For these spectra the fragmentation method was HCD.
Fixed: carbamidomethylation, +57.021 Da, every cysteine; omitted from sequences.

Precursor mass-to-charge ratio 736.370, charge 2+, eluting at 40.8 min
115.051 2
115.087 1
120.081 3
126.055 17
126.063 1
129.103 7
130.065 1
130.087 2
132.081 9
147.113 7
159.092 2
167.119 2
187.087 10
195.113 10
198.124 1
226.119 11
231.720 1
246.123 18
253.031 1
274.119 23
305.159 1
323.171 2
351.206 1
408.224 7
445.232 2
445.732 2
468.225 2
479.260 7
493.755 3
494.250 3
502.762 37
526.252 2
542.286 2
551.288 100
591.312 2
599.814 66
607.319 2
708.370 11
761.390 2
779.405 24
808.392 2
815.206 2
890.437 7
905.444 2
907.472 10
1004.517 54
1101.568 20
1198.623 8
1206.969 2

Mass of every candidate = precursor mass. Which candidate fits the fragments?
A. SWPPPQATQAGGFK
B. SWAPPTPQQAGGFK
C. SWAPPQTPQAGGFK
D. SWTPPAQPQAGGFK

Answer A: SWPPPQATQAGGFK. Matched b and y fragment ions: 15 for A, 8 for B, 8 for C and 8 for D.

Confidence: 99%
Matched peaks: 551.288 y11^2, 599.814 y12^2, 1004.517 y10, 502.762 y10^2, 779.405 y8, 274.119 b2, 1101.568 y11, 246.123 a2, 226.119 int. PQ, 708.370 y7, 195.113 int. PP, 1198.623 y12, 147.113 y1, 479.260 y5, 129.103 y1-18, 890.437 y9-17, 408.224 y4, 120.081 Imm-F, 494.250 y10-17^2, 493.755 y10-18^2, 445.732 y9-18^2 isotope, 167.119 int. PP-28, 445.232 y9-18^2, 323.171 int. PPQ, 607.319 y6, 761.390 y8-18, 542.286 y11-18^2, 159.092 Imm-W, 130.087 y1-17, 468.225 b4, 115.051 int. GG, 198.124 int. PQ-28, 351.206 y3